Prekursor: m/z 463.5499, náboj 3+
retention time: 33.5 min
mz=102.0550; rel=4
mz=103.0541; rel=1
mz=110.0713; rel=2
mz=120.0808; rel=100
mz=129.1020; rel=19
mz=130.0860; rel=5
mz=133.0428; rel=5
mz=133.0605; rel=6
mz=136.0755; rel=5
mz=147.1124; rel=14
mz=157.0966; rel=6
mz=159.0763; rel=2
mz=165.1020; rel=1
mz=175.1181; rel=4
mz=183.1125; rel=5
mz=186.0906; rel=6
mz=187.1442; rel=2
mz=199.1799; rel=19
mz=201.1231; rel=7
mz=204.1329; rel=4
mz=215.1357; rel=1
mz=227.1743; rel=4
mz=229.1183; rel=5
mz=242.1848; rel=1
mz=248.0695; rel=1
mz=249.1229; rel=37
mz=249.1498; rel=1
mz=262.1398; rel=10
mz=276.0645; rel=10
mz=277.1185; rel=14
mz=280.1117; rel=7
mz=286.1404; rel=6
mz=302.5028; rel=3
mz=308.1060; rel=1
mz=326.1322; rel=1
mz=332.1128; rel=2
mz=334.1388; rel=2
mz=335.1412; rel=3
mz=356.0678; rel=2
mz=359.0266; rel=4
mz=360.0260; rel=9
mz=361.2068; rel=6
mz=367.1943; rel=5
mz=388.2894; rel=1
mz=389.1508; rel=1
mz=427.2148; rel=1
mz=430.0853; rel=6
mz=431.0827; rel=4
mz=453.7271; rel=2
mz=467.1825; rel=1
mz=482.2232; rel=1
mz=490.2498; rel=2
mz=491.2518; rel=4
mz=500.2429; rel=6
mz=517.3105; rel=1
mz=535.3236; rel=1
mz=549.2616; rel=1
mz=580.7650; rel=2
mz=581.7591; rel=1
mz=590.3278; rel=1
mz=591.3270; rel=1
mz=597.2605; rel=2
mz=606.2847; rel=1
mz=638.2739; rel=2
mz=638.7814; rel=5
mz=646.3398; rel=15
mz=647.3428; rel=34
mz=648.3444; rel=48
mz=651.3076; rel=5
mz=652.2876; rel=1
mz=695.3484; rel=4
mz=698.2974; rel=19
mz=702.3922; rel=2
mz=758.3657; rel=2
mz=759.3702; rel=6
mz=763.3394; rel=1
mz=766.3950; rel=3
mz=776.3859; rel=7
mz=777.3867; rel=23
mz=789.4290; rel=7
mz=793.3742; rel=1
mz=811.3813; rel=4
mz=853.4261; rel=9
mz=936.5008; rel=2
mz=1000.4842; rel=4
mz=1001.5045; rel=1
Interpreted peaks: imm. F 120.0808, y1-H2O+ 129.1020, y1-NH3+ 130.0860, imm. C(cam) 133.0428, y1+ 147.1124, a2+ 201.1231, b2+ 229.1183, y3+ 388.2894, b3+ 389.1508, y7++ 427.2148, y4-H2O+ 517.3105, y4+ 535.3236, y9++ 580.7650, y10++ 638.2739, y5+ 695.3484, y6-CH4SO+ 702.3922, y6+ 766.3950, y7-CH4SO+ 789.4290, y7+ 853.4261, y8+ 1000.4842
Rank 1: LDC[+57.0215]FSAC[+57.0215]M[+15.9949]LKK (confidence 99%)
Modifications: carbamidomethylation on C3, carbamidomethylation on C7 and oxidation on M8; Formula: C58H97N15O18S3; Mass error: -1.4 ppm; Explained intensity: 32%; Backbone bonds with an ion: 9 of 10; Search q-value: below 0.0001; Protein: Putative odorant binding protein 26 (OBP26, G8B1N1); Residues: 61-71; Taxon: Nasonia vitripennis; Neutral mass: 1387.628 Da; Order not shown by the fragments: L9-K10

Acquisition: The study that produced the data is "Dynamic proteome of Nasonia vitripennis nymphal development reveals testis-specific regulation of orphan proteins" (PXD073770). The analysed material came from Nasonia vitripennis. Enzyme: trypsin. Instrument | Q Exactive HF.